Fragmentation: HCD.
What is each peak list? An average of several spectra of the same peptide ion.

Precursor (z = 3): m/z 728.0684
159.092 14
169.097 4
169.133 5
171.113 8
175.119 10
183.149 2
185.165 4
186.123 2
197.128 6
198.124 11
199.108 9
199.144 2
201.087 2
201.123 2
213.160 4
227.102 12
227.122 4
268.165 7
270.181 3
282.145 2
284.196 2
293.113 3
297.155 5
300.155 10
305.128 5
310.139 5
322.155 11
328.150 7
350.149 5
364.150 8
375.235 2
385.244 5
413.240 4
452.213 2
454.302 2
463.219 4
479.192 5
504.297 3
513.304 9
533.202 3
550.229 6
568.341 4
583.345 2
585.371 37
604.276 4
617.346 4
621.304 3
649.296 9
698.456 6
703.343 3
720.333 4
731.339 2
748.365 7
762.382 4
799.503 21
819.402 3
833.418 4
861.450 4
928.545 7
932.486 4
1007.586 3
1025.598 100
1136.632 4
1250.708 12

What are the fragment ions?
y1 175.119 | y3 375.235 | y5 585.371 | y6 698.456 | y7 799.503 | y8 928.545 | y9 1025.598 | y9^2 513.304 | y11 1250.708 | b2 350.149 | b3 479.192 | b4 550.229 | b5 649.296 | b6 748.365 | b7 861.450 | b8 932.486 | y5-NH3 568.341 | y9-H2O 1007.586 | y9-H2O^2 504.297 | y10-NH3 1136.632 | y11-NH3^2 617.346 | a2 322.155 | a5 621.304 | internal AP 169.097 | internal AV 171.113 | internal VL-CO 185.165 | internal PE-CO 199.108 | internal VV 199.144 | internal EA 201.087 | internal TV 201.123 | internal VL 213.160 | internal PE 227.102 | internal AVV 270.181 | internal EAV-H2O 282.145 | internal VLA 284.196 | internal YE 293.113 | internal APQ 297.155 | internal EAV 300.155 | internal PET-H2O 310.139 | internal PET 328.150 | internal YEA 364.150 | internal PQPE 452.213 | internal YEAV 463.219 | immonium W 159.092

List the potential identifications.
{"WYEAVVLAPQPETLPLTVR": "very strong"}

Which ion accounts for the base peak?
m/z 1025.598 is assigned as y9, that is, the last 9 residues (PETLPLTVR), charge 1+.

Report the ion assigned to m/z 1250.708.
m/z 1250.708 represents y11, namely the last 11 residues (PQPETLPLTVR), charge 1+.

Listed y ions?
y1, y3, y5, y6, y7, y8, y9 and y11.